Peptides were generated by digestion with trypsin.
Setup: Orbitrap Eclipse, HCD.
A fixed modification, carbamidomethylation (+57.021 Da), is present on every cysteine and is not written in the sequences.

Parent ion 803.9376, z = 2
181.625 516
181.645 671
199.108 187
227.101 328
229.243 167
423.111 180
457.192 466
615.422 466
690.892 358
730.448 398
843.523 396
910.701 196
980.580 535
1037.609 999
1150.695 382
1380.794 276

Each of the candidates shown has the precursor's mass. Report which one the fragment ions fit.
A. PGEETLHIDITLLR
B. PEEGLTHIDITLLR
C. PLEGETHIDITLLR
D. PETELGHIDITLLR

Chosen: D (PETELGHIDITLLR). Matched fragment ions of the b and y series: 4 for A, 7 for B, 4 for C and 10 for D.

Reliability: good
Fragment annotation:
1037.609  y9
980.580  y8
615.422  y5
457.192  b4
730.448  y6
843.523  y7
1150.695  y10
690.892  y12++
227.101  b2
1380.794  y12
199.108  a2